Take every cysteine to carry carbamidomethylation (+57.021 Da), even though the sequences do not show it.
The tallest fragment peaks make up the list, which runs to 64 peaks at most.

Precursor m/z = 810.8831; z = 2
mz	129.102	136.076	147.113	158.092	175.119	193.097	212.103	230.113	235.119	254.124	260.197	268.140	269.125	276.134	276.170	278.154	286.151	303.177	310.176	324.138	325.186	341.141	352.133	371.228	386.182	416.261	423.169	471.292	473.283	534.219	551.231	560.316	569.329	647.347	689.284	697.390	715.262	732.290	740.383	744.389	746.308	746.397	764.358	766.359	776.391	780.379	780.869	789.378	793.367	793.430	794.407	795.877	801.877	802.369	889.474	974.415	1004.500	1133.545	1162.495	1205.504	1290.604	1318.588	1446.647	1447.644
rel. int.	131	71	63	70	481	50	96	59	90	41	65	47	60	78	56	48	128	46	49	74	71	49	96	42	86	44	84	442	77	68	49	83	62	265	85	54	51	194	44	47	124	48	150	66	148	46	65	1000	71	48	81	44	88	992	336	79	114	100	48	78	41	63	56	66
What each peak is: y1-NH3 158.09 | y1 175.12 | y2-NH3 286.15 | y2 303.18 | y3 416.26 | y4 473.28 | y5 560.32 | y6 647.35 | b7-NH3 715.26 | b7 732.29 | y7 776.39 | p-H2O 2+ 801.88 | p-NH3 2+ 802.37 | y8 889.47 | b9 974.42 | y9 1004.50 | y10 1133.55 | b12 1205.50 | b13 1318.59 | b14 1446.65 | b14 isotope 1447.64
Match: (carb)-SSGGREDLESSGLQR 99%
Modified residues: carbamylation on the N-terminus; Chemical formula: C62H105N23O28; Calculated mass: 1619.7499 Da; Precursor mass error: +1.1 ppm; Bonds covered: 10 of 14; From protein: Jupiter microtubule associated homolog 1 (JPT1, Q9UK76); Protein positions: 70-84; Taxon: Homo sapiens; Observed mass: 1619.752 Da; Residues the ladder does not order: S1-R5

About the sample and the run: The origin of the sample is Homo sapiens. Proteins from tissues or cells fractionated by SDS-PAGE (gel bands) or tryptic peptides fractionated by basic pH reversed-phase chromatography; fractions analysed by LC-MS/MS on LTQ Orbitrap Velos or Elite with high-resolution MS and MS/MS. Protease: trypsin. Fragmentation mode: HCD.